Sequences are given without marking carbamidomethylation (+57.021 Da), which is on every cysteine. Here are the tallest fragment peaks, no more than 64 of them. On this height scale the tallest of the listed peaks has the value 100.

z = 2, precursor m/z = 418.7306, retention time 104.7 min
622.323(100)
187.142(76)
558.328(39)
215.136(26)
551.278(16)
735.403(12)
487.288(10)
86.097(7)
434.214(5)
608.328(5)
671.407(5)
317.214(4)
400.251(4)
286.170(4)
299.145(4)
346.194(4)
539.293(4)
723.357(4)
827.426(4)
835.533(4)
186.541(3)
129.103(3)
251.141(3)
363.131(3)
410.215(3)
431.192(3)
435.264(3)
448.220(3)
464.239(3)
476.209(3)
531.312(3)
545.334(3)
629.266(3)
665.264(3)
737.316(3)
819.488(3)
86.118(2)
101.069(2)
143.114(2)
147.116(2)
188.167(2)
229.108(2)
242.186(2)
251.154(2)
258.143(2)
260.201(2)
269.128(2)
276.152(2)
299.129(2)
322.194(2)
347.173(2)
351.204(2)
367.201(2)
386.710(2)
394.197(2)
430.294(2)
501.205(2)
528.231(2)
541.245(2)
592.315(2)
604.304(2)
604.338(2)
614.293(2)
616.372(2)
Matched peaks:
ion	m/z
y1	147.116
y2	260.201
y3	317.214
y4	464.239
y5	551.278
y5++	276.152
y6	622.323
y7	735.403
b2	215.136
b3	286.170
y1-H2O	129.103
y2-H2O	242.186
y4-CH4SO	400.251
y5-CH4SO	487.288
y6-H2O	604.304
y7-CH4SO	671.407
a2	187.142
p-NH3++	410.215
ASM(ox)G internal	363.131
imm(L/I)	86.097
Rank 1: TLASM(ox)GLK
Reliability: 99%
Mods: oxidation on M5
Elemental formula: C35H65N9O12S
Calculated mass: 835.4473 Da
Observed mass: 835.447 Da
Residues whose order the peaks leave open: none

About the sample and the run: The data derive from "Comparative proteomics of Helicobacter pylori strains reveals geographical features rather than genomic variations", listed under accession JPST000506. Peptides were produced with trypsin as the protease.